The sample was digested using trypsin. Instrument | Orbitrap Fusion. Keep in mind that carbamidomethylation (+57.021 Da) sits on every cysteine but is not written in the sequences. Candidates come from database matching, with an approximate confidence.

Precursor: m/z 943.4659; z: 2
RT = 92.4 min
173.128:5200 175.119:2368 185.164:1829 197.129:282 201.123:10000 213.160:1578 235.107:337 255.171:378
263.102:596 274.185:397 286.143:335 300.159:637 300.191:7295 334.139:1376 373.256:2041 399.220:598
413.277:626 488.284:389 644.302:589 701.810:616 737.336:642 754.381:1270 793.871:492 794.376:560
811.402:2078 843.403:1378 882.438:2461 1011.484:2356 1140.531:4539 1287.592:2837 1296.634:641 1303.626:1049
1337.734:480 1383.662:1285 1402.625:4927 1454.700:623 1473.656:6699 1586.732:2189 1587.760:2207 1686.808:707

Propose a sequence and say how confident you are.
TVVIADFEEAGHEDVVR (prob. 99%)

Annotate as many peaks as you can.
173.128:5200[a2] 175.119:2368[y1] 185.164:1829[int VI-28] 197.129:282[unassigned] 201.123:10000[b2] 213.160:1578[int VI] 235.107:337[int DF-28] 255.171:378[unassigned]
263.102:596[int DF] 274.185:397[y2] 286.143:335[unassigned] 300.159:637[unassigned] 300.191:7295[b3] 334.139:1376[int ADF] 373.256:2041[y3] 399.220:598[int VIAD]
413.277:626[b4] 488.284:389[y4] 644.302:589[y11^2] 701.810:616[y12^2] 737.336:642[y13^2] 754.381:1270[y6] 793.871:492[y14^2] 794.376:560[y7-17]
811.402:2078[y7] 843.403:1378[y15^2] 882.438:2461[y8] 1011.484:2356[y9] 1140.531:4539[y10] 1287.592:2837[y11] 1296.634:641[unassigned] 1303.626:1049[unassigned]
1337.734:480[unassigned] 1383.662:1285[unassigned] 1402.625:4927[y12] 1454.700:623[unassigned] 1473.656:6699[y13] 1586.732:2189[y14] 1587.760:2207[unassigned] 1686.808:707[unassigned]

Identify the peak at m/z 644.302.
For m/z 644.302, the assignment is y11^2: the last 11 residues (FEEAGHEDVVR), charge 2+.

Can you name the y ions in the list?
y1, y2, y3, y4, y6, y7, y8, y9, y10, y11, y12, y13, y14 and y15.

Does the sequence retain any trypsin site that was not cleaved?
None were missed.